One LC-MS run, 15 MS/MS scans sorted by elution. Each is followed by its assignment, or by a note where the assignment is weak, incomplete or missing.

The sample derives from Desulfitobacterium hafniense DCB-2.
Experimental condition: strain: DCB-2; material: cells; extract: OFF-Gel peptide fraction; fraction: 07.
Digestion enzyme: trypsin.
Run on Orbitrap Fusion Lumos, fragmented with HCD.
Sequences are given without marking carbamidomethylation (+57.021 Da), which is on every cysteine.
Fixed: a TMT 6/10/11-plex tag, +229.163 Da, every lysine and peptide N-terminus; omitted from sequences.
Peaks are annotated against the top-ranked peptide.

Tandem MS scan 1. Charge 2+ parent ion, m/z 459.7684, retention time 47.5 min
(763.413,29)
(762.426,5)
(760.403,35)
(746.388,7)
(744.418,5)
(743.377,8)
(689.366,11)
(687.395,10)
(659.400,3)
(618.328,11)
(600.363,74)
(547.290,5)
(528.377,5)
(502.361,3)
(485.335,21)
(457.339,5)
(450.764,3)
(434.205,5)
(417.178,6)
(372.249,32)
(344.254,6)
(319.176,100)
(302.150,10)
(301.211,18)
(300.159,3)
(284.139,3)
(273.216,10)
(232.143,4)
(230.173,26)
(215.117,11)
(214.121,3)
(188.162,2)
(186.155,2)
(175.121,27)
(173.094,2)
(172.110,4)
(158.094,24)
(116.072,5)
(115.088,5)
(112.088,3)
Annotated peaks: 112.088: immonium R-NH3, 158.094: y(1)-NH3, 175.121: y(1), 215.117: y(2)-NH3, 230.173: whole tag, 232.143: y(2), 273.216: a(1), 300.159: internal ALD, 301.211: b(1), 302.150: y(3)-NH3, 319.176: y(3), 344.254: a(2), 372.249: b(2), 417.178: y(4)-NH3, 434.205: y(4), 450.764: precursor-H2O^2, 457.339: a(3), 485.335: b(3), 547.290: y(5), 600.363: b(4), 618.328: y(6), 659.400: a(5), 687.395: b(5), 744.418: b(6)
Best match: AALDSGR 0.99
Intensity explained: 77%
Cleavages seen: 6 of 6
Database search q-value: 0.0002
Precursor neutral mass: 917.522 Da
Order not fixed by the main ion series: none

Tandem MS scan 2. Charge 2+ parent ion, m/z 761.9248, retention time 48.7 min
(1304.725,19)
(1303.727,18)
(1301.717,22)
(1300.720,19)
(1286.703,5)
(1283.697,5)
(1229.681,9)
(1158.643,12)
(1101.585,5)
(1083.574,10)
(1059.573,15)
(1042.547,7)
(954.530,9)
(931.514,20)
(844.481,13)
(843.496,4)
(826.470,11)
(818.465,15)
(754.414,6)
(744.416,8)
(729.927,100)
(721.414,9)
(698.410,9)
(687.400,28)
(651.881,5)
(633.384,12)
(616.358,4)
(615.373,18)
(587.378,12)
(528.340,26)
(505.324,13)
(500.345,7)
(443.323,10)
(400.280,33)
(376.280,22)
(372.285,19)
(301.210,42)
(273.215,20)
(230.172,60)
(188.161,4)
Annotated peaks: 230.172: whole tag, 273.215: a(1), 301.210: b(1), 372.285: a(2), 376.280: y(1), 400.280: b(2), 500.345: a(3), 505.324: y(2), 528.340: b(3), 587.378: a(4), 615.373: b(4), 616.358: y(3)-NH3, 633.384: y(3), 698.410: b(5)-CH4SO, 729.927: precursor-CH4SO^2, 744.416: y(4)-NH3, 826.470: b(6)-CH4SO, 844.481: y(5)-CH4SO, 931.514: y(6)-CH4SO, 954.530: b(7)-CH4SO, 1059.573: y(7)-CH4SO, 1083.574: b(8)-CH4SO, 1158.643: y(8)-CH4SO
Best match: AVQSM(ox)QQEK 0.99
Intensity explained: 73%
Cleavages seen: 7 of 8
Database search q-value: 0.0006
Precursor neutral mass: 1521.835 Da
Order not fixed by the main ion series: M5-Q6

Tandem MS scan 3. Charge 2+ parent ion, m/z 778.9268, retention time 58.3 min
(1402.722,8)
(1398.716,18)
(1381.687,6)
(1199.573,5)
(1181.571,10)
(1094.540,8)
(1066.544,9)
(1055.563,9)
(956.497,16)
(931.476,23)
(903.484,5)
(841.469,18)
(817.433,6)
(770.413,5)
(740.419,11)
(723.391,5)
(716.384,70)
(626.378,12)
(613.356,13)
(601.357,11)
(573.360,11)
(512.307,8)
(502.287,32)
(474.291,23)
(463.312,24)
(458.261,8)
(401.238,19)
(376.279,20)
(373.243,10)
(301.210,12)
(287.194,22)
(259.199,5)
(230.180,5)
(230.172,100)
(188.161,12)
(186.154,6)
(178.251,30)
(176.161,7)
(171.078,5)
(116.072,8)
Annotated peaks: 230.172: whole tag, 259.199: a(1), 287.194: b(1), 373.243: a(2), 376.279: y(1), 401.238: b(2), 463.312: y(2), 474.291: a(3), 502.287: b(3), 573.360: a(4), 601.357: b(4), 626.378: y(3), 716.384: b(5), 723.391: y(4)-NH3, 740.419: y(4), 770.413: precursor-NH3^2, 817.433: b(6), 841.469: y(5), 903.484: a(7), 931.476: b(7), 956.497: y(6), 1055.563: y(7), 1066.544: a(8), 1094.540: b(8), 1181.571: b(9)
Best match: GNTVDTNYSK 0.99
Intensity explained: 76%
Cleavages seen: 9 of 9
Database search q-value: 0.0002
Precursor neutral mass: 1555.839 Da
Order not fixed by the main ion series: none

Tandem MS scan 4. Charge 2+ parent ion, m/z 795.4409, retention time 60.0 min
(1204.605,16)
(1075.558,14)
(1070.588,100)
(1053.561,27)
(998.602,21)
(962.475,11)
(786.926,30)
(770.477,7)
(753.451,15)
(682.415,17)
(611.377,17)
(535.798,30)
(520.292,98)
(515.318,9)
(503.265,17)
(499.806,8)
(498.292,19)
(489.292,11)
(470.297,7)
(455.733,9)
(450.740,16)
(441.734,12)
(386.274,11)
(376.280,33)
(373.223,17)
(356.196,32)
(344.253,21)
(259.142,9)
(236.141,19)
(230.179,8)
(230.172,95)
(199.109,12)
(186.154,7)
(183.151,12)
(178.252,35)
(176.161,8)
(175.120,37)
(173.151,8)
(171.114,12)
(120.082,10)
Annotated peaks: 120.082: immonium F, 171.114: internal PT-CO, 175.120: y(1), 199.109: internal PT, 230.172: whole tag, 259.142: y(2)-NH3, 356.196: y(3)-NH3, 373.223: y(3), 386.274: b(1), 498.292: b(2)-NH3, 503.265: y(4)-NH3, 515.318: b(2), 520.292: y(4), 535.798: b(8)^2, 611.377: b(3)-NH3, 682.415: b(4)-NH3, 753.451: b(5)-NH3, 770.477: b(5), 786.926: precursor-NH3^2, 962.475: y(9), 1053.561: b(8)-NH3, 1070.588: b(8), 1075.558: y(10), 1204.605: y(11)
Best match: REIAAQGDFPTR 0.99
Intensity explained: 74%
Cleavages seen: 7 of 11
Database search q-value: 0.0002
Precursor neutral mass: 1588.867 Da
Order not fixed by the main ion series: Q6-D8, P10-T11

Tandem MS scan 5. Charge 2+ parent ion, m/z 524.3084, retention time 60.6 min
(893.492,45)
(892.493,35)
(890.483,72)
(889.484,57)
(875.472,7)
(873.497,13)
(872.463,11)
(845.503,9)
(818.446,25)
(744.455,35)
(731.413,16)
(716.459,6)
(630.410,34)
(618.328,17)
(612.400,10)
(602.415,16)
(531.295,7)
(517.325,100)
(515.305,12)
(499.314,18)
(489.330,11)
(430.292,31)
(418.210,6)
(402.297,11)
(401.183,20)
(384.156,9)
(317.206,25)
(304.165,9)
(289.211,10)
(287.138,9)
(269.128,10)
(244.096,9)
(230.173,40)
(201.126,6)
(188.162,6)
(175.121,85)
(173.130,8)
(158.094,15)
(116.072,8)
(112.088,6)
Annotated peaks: 112.088: immonium R-NH3, 158.094: y(1)-NH3, 173.130: internal LS-CO, 175.121: y(1), 201.126: internal LS, 230.173: whole tag, 244.096: internal NE, 287.138: y(2)-NH3, 289.211: a(1), 304.165: y(2), 317.206: b(1), 401.183: y(3)-NH3, 402.297: a(2), 418.210: y(3), 430.292: b(2), 489.330: a(3), 499.314: b(3)-H2O, 515.305: precursor-H2O^2, 517.325: b(3), 531.295: y(4), 602.415: a(4), 612.400: b(4)-H2O, 618.328: y(5), 630.410: b(4), 716.459: a(5), 731.413: y(6), 744.455: b(5), 845.503: a(6), 873.497: b(6)
Best match: SLSINER 0.99
Intensity explained: 68%
Cleavages seen: 6 of 6
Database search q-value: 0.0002
Precursor neutral mass: 1046.602 Da
Order not fixed by the main ion series: none

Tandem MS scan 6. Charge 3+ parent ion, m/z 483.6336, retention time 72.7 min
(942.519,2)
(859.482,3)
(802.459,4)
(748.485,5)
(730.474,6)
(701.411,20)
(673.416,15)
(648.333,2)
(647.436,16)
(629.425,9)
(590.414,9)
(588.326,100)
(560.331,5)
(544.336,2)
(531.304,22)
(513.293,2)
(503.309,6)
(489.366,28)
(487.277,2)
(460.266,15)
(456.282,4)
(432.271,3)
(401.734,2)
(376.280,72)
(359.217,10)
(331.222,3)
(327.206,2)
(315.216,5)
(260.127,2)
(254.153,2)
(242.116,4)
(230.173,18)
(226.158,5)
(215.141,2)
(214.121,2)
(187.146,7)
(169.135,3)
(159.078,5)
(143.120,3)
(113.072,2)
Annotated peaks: 159.078: internal TG, 187.146: internal IT-CO, 215.141: internal IT, 230.173: whole tag, 242.116: internal TGT-H2O, 260.127: internal TGT, 315.216: y(4)-H2O^2, 331.222: a(1), 359.217: b(1), 376.280: y(1), 432.271: a(2), 460.266: b(2), 489.366: y(2), 503.309: a(3), 513.293: b(3)-H2O, 531.304: b(3), 560.331: a(4), 588.326: b(4), 590.414: y(3), 629.425: y(4)-H2O, 647.436: y(4), 673.416: a(5), 701.411: b(5), 730.474: y(5)-H2O, 748.485: y(5), 802.459: b(6), 859.482: b(7), 942.519: b(8)-H2O
Best match: ETAGITGTIK 0.55; ETAGLTGTIK 0.40
Precursor neutral mass: 1447.879 Da

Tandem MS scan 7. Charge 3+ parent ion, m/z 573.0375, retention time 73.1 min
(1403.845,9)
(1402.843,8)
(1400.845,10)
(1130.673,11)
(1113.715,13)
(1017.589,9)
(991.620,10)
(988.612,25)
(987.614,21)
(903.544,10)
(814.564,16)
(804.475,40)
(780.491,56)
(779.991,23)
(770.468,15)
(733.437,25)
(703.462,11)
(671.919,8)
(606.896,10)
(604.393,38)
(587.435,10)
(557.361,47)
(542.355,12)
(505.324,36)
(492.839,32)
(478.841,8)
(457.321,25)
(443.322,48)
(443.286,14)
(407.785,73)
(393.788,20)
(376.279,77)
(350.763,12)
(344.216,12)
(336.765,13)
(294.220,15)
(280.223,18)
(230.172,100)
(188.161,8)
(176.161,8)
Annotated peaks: 230.172: whole tag, 294.220: b(1)^2, 350.763: b(2)^2, 376.279: y(1), 407.785: b(3)^2, 457.321: b(4)^2, 492.839: b(5)^2, 505.324: y(2), 557.361: b(6)^2, 587.435: b(1), 604.393: y(3), 606.896: b(7)^2, 733.437: y(4), 804.475: y(5), 814.564: b(3), 903.544: y(6), 1017.589: y(7), 1113.715: b(6), 1130.673: y(8)
Best match: KLNVAEVEK 0.99
Intensity explained: 63%
Cleavages seen: 8 of 8
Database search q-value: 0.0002
Precursor neutral mass: 1716.091 Da
Order not fixed by the main ion series: none

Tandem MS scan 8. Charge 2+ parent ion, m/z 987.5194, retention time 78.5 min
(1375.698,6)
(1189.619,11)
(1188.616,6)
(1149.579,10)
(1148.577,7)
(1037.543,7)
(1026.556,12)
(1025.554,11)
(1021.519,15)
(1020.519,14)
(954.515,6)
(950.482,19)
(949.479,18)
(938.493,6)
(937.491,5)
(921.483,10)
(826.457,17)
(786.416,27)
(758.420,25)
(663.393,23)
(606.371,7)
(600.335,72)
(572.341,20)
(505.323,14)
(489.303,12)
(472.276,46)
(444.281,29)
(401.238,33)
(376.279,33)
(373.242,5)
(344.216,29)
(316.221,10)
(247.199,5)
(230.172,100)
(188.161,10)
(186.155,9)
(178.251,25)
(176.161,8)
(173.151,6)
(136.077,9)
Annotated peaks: 136.077: immonium Y, 230.172: whole tag, 316.221: a(1), 344.216: b(1), 373.242: a(2), 376.279: y(1), 401.238: b(2), 444.281: a(3), 472.276: b(3), 505.323: y(2), 572.341: a(4), 600.335: b(4), 606.371: y(3), 663.393: y(4), 758.420: a(5), 786.416: b(5), 826.457: y(5), 921.483: a(6), 937.491: y(6)-NH3, 938.493: y(6)-NH3 13C, 949.479: b(6), 950.482: b(6) 13C, 954.515: y(6), 1020.519: b(7), 1021.519: b(7) 13C, 1025.554: y(7), 1026.556: y(7) 13C, 1148.577: b(8), 1188.616: y(8)
Best match: NGAQWYAQYGTEK 0.99
Intensity explained: 85%
Cleavages seen: 12 of 12
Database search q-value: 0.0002
Precursor neutral mass: 1973.024 Da
Order not fixed by the main ion series: none

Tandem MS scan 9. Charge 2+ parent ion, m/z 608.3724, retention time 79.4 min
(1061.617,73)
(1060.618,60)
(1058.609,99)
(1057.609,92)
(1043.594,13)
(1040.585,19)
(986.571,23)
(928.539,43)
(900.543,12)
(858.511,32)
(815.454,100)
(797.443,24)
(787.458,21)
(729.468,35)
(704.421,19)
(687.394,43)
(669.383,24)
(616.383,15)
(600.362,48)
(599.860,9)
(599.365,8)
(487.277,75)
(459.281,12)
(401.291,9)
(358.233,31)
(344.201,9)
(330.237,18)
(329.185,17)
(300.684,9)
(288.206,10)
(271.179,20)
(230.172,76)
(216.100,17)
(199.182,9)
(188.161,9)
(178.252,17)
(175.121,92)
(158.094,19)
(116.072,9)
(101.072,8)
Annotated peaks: 101.072: immonium Q, 158.094: y(1)-NH3, 175.121: y(1), 216.100: internal SQ, 230.172: whole tag, 271.179: y(2)-NH3, 288.206: y(2), 329.185: internal ISQ, 330.237: a(1), 358.233: b(1), 401.291: y(3), 459.281: a(2), 487.277: b(2), 599.365: precursor-H2O^2, 599.860: precursor-NH3^2, 600.362: b(3), 616.383: y(5), 669.383: b(4)-H2O, 687.394: b(4), 729.468: y(6), 787.458: a(5), 797.443: b(5)-H2O, 815.454: b(5), 858.511: y(7), 900.543: a(6), 928.539: b(6)
Best match: QEISQLIR 0.99
Intensity explained: 64%
Cleavages seen: 7 of 7
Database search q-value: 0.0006
Precursor neutral mass: 1214.730 Da
Order not fixed by the main ion series: none

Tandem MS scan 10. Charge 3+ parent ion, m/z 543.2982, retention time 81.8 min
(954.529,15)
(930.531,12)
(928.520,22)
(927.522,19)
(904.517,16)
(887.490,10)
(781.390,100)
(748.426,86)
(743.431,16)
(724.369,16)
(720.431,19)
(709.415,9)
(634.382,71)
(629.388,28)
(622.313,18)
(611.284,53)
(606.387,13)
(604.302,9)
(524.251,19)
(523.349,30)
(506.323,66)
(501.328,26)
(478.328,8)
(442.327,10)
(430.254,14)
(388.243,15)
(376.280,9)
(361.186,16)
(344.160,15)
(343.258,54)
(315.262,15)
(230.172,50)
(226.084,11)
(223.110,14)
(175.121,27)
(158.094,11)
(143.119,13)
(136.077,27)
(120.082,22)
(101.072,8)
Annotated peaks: 101.072: immonium Q, 136.077: immonium Y, 158.094: y(1)-NH3, 175.121: y(1), 230.172: whole tag, 315.262: a(1), 343.258: b(1), 344.160: y(3)-NH3, 361.186: y(3), 478.328: a(2), 506.323: b(2), 524.251: y(4), 606.387: a(3), 611.284: y(5), 634.382: b(3), 720.431: a(4), 724.369: y(6), 748.426: b(4), 781.390: y(7), 887.490: b(6)-NH3, 904.517: b(6)
Best match: LYQNVGLSYGER 0.99
Intensity explained: 69%
Cleavages seen: 10 of 11
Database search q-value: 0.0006
Precursor neutral mass: 1626.873 Da
Order not fixed by the main ion series: G10-E11

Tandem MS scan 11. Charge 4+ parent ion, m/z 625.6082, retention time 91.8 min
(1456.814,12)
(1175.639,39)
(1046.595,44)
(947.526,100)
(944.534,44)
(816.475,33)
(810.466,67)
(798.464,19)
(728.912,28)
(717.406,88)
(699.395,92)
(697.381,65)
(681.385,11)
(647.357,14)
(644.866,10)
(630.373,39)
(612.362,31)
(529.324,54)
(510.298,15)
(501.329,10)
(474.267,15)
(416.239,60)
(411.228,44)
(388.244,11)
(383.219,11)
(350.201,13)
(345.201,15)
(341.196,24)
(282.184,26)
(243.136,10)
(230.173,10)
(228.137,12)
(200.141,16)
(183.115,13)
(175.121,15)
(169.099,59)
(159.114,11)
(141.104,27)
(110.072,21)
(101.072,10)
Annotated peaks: 101.072: immonium Q, 110.072: immonium H, 141.104: internal PA-CO, 169.099: internal PA, 175.121: y(1), 200.141: internal VQ-CO, 228.137: internal VQ, 230.173: whole tag, 243.136: internal IE, 282.184: internal PAI, 345.201: b(1), 383.219: y(3), 388.244: a(2), 411.228: internal PAIE, 416.239: b(2), 474.267: y(8)^2, 501.329: a(3), 510.298: internal PAIEV, 529.324: b(3), 612.362: b(4)-H2O, 630.373: b(4), 644.866: y(11)^2, 647.357: internal PAIEVH, 697.381: y(6), 699.395: b(5)-H2O, 717.406: b(5), 728.912: y(13)^2, 798.464: b(6)-H2O, 810.466: y(7), 816.475: b(6), 944.534: b(7), 947.526: y(8), 1046.595: y(9), 1175.639: y(10), 1456.814: y(13)
Best match: DAITSVQVPAIEVHLSNIHAR 0.99
Intensity explained: 94%
Cleavages seen: 16 of 20
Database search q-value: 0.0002
Precursor neutral mass: 2498.404 Da
Order not fixed by the main ion series: P9-A10, S16-I18, H19-A20

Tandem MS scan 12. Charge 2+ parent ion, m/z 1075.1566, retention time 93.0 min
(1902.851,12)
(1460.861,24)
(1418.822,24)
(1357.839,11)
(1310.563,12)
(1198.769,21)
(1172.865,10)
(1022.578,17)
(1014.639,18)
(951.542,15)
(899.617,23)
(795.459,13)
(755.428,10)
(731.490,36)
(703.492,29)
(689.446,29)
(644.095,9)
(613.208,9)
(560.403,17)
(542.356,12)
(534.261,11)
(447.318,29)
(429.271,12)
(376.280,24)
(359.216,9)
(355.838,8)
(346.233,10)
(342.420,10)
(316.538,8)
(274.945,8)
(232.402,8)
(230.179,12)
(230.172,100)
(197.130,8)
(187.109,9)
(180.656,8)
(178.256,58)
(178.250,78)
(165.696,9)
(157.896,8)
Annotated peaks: 230.172: whole tag, 346.233: a(2), 376.280: y(1), 447.318: y(2), 542.356: internal SKP, 560.403: y(3), 689.446: y(4), 703.492: a(3), 731.490: b(3), 795.459: b(11)^2, 951.542: y(6), 1014.639: b(6), 1022.578: y(7), 1198.769: b(8), 1418.822: y(11), 1460.861: b(10)
Best match: GSKPVSLAFDEIAK 0.99
Intensity explained: 54%
Cleavages seen: 8 of 13
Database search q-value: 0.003
Precursor neutral mass: 2148.299 Da
Order not fixed by the main ion series: G1-K3, P4-S6, F9-D10

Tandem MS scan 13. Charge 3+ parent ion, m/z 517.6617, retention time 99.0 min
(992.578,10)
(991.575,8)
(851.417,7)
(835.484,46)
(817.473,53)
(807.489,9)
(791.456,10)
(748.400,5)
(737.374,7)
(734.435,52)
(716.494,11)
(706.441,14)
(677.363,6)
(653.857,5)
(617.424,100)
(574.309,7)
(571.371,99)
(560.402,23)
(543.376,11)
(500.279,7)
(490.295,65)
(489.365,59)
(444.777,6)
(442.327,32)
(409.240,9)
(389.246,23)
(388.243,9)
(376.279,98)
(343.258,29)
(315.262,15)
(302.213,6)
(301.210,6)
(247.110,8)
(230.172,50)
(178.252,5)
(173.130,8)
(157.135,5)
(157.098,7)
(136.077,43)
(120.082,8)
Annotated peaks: 136.077: immonium Y, 157.098: internal VG, 230.172: whole tag, 315.262: a(1), 343.258: b(1), 376.279: y(1), 442.327: b(2), 489.365: y(2), 543.376: a(3), 560.402: y(3), 571.371: b(3), 617.424: y(4), 706.441: a(4), 716.494: y(5), 734.435: b(4), 807.489: a(5), 817.473: b(5)-H2O, 835.484: b(5), 991.575: b(7), 992.578: b(7) 13C
Best match: IVEYTVGALK 0.99
Intensity explained: 79%
Cleavages seen: 9 of 9
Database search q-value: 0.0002
Precursor neutral mass: 1549.963 Da
Order not fixed by the main ion series: none

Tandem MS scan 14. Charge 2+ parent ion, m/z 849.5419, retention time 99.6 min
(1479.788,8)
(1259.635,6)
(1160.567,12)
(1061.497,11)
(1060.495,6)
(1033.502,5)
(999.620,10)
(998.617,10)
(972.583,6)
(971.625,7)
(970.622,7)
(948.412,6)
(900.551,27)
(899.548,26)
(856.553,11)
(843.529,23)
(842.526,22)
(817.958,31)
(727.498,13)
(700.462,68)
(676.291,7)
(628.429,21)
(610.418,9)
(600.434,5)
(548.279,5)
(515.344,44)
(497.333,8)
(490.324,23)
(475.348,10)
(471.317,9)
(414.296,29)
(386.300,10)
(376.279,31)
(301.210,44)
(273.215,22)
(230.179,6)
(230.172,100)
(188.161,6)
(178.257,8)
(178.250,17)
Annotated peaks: 230.172: whole tag, 273.215: a(1), 301.210: b(1), 376.279: y(1), 386.300: a(2), 414.296: b(2), 490.324: y(2), 497.333: b(3)-H2O, 515.344: b(3), 600.434: a(4), 610.418: b(4)-H2O, 628.429: b(4), 700.462: y(4), 727.498: b(5), 842.526: b(6), 843.529: b(6) 13C, 856.553: y(6), 899.548: b(7), 900.551: b(7) 13C, 970.622: a(8), 971.625: a(8) 13C, 998.617: b(8), 999.620: b(8) 13C
Best match: ALTLVDGVPINK 0.99
Intensity explained: 78%
Cleavages seen: 10 of 11
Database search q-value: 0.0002
Precursor neutral mass: 1697.069 Da
Order not fixed by the main ion series: P9-I10

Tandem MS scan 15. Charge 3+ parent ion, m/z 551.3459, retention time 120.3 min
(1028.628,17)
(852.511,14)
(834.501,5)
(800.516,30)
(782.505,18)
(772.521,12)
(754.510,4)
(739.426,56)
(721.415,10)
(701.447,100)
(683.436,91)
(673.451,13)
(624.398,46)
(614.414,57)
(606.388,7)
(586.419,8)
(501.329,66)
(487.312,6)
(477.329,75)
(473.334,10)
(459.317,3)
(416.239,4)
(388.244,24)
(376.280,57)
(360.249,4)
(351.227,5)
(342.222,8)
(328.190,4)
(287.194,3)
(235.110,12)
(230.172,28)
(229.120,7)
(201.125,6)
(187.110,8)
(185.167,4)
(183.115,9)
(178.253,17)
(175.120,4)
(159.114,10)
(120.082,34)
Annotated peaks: 120.082: immonium F, 159.114: internal SV-CO, 183.115: internal LS-H2O, 187.110: internal SV, 201.125: internal LS, 229.120: internal LD, 230.172: whole tag, 287.194: b(1), 328.190: internal VLD, 360.249: a(2), 376.280: y(1), 388.244: b(2), 459.317: y(2)-H2O, 473.334: a(3), 477.329: y(2), 501.329: b(3), 586.419: a(4), 606.388: y(3)-H2O, 614.414: b(4), 624.398: y(3), 673.451: a(5), 683.436: b(5)-H2O, 701.447: b(5), 721.415: y(4)-H2O, 739.426: y(4), 772.521: a(6), 782.505: b(6)-H2O, 800.516: b(6), 834.501: y(5)-H2O, 852.511: y(5), 1028.628: b(8)
Best match: GTLLSVLDFTK 0.99
Intensity explained: 93%
Cleavages seen: 10 of 10
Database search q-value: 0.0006
Precursor neutral mass: 1651.016 Da
Order not fixed by the main ion series: none